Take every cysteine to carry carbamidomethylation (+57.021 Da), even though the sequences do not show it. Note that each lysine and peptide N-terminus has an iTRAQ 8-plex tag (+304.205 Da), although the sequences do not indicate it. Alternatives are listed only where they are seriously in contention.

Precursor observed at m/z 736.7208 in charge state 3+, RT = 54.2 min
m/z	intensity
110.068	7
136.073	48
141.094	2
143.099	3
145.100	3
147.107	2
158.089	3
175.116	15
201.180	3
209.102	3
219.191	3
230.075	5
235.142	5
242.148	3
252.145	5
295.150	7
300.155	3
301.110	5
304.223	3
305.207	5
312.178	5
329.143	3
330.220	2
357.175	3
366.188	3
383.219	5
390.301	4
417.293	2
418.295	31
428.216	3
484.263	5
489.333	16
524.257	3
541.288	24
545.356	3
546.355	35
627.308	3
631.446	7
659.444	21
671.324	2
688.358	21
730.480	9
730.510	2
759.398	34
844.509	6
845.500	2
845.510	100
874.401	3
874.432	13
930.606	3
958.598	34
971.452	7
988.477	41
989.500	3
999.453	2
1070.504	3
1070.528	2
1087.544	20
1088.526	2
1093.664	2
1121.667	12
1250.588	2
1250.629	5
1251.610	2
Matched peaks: 175.116 [y1] | 312.178 [y2] | 383.219 [y3] | 484.263 [y4] | 541.288 [y5] | 688.358 [y6] | 759.398 [y7] | 874.432 [y8] | 988.477 [y9] | 1087.544 [y10] | 1250.588 [y11] | 418.295 [b1] | 489.333 [b2] | 546.355 [b3] | 659.444 [b4] | 730.480 [b5] | 845.500 [b6] | 958.598 [b7] | 1121.667 [b8] | 158.089 [y1-NH3] | 295.150 [y2-NH3] | 366.188 [y3-NH3] | 524.257 [y5-NH3] | 671.324 [y6-NH3] | 971.452 [y9-NH3] | 1070.504 [y10-NH3] | 390.301 [a1] | 631.446 [a4] | 1093.664 [a8] | 136.073 [immonium Y]
Shortlist:
* LAGLADLYVNDAFGTAHR (99%)
Chemical formula: C92[13C]7H154N27[15N]O29; Calculated monoisotopic mass: 2207.1642 Da; Matched intensity: 68%; Cleavages seen: 17 of 17; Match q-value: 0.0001; Precursor neutral mass: 2207.141 Da; Order taken from the database: none

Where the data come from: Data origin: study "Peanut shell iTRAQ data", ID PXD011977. Sampled organism(s): Arachis hypogaea. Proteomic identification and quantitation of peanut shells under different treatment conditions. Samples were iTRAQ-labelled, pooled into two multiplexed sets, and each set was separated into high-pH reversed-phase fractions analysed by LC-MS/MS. Conditions of this sample: run type: fraction series; material: shell; extract: high-pH reversed-phase peptide fraction; itraq channels: mixed treatment conditions. Proteins were proteolysed with trypsin. The instrument used was TripleTOF 5600.